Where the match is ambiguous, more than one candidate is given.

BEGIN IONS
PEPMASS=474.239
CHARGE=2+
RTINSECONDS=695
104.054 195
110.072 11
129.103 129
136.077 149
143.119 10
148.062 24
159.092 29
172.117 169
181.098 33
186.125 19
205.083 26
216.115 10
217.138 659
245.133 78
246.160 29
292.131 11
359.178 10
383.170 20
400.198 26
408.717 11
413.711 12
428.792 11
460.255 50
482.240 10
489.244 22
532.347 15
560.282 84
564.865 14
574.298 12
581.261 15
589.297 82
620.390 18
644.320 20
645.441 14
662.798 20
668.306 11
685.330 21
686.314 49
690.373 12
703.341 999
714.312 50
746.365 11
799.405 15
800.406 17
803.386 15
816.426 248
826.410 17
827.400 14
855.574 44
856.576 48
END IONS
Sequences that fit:
  MINERVGE, almost certain
Mods: none
Monoisotopic mass: 946.4542 Da
Share of listed intensity explained: 70%
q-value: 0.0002
From protein: MBL fold metallo-hydrolase (C3Y92_04040, A0A4P6HJ40)
Position in protein: 395-402
Observed mass: 946.463 Da
Residues the ladder does not order: none
Labelled peaks: y6 (703.341); a2 (217.138); y7 (816.426); M immonium (104.054); y5 (589.297); b2 (245.133); y4 (460.255); y6-NH3 (686.314); int(NER) (400.198); y2 (205.083); y1 (148.062); y6-H2O (685.330); b5 (644.320); b7 (800.406); y7-NH3 (799.405); y7(2+) (408.717); b3 (359.178)
Probable co-eluting peptide: GSGWAQDAR [z=2] - y2 (246.160); y4 (489.244); y5 (560.282); y6 (746.365); y7 (803.386)

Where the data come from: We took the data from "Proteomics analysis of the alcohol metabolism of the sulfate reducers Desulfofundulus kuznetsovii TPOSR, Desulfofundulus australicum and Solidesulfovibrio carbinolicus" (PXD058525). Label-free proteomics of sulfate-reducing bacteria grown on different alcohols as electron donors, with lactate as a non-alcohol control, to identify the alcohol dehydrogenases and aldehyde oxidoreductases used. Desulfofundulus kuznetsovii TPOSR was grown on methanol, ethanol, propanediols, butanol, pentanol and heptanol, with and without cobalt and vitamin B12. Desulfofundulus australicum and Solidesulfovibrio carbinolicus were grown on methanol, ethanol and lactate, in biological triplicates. Experimental condition: material: cells; genotype: wild type; treatment: electron donor: ethanol; dose: 20 mM; medium: sulfate basal medium with cobalt and vitamin B12; time: mid-exponential phase. The sample was digested using trypsin. The measurements used Orbitrap Exploris 480 as the mass spectrometer and HCD for fragmentation.